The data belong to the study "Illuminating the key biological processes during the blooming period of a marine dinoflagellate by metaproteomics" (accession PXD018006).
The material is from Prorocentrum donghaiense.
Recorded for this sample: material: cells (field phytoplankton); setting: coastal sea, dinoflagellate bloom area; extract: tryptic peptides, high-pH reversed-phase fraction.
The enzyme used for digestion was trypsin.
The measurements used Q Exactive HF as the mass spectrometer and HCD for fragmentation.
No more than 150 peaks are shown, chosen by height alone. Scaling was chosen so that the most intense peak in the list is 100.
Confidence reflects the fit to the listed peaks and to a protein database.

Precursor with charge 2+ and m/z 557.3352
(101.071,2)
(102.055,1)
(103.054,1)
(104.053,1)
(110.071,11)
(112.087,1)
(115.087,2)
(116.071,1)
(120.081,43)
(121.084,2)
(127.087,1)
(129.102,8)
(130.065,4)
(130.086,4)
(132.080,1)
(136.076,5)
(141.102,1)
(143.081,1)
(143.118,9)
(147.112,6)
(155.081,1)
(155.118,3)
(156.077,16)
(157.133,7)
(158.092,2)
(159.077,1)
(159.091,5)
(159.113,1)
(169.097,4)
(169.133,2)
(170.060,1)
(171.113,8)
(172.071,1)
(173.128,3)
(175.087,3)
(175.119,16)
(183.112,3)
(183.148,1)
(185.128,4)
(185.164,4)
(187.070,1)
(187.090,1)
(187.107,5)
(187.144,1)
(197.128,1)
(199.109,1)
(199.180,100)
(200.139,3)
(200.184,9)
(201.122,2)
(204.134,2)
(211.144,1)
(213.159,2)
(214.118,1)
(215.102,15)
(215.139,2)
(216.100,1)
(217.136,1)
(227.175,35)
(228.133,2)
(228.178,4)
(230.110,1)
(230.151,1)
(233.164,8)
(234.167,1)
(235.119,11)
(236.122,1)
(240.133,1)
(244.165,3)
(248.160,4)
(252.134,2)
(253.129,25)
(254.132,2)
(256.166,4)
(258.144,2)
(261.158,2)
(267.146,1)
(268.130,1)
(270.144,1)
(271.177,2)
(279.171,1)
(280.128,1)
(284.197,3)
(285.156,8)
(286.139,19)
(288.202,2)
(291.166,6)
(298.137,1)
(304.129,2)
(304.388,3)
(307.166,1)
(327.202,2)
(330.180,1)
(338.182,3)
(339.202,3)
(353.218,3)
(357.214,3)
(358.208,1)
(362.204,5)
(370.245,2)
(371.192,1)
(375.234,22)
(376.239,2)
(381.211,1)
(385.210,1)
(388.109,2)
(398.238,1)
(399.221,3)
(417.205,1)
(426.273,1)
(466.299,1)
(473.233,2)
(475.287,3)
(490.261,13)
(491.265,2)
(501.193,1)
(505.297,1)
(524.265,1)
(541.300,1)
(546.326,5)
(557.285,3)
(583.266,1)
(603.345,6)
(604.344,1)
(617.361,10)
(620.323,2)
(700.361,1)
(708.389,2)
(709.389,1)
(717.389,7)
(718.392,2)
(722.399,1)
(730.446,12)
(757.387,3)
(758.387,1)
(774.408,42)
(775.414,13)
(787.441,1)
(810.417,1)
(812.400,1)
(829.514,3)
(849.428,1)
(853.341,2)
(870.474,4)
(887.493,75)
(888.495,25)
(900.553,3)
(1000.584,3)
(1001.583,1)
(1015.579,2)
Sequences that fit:
1. LILGNIDSLR: 0.99
Mods: none
Formula: C49H88N14O15
Calculated mass: 1112.6554 Da
Precursor mass error: +0.4 ppm
Intensity explained: 54%
Cleavages seen: 9 of 9
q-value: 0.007
Precursor neutral mass: 1112.656 Da
Residues whose order the peaks leave open: none
Annotation: imm(R-NH3) 112.087, int LG-CO 143.118, y1-NH3+ 158.092, int LG 171.113, int GN 172.071, int SL-CO 173.128, y1+ 175.119, int SL-H2O 183.112, a2+ 199.180, int NI-CO 200.139, a2+ iso1 200.184, int SL 201.122, b2+ 227.175, int NI 228.133, b2+ iso1 228.178, y2-NH3+ 271.177, int ILG 284.197, int LGN 285.156, y2+ 288.202, y3-NH3+ 358.208, y3+ 375.234, y3+ iso1 376.239, int ILGN 398.238, y4-NH3+ 473.233, y4+ 490.261, y4+ iso1 491.265, y5+ 603.345, y5+ iso1 604.344, y6-NH3+ 700.361, y6+ 717.389, y6+ iso1 718.392, y7-NH3+ 757.387, y7-NH3+ iso1 758.387, y7+ 774.408, y7+ iso1 775.414, y8-NH3+ 870.474, y8+ 887.493, y8+ iso1 888.495, y9+ 1000.584, y9+ iso1 1001.583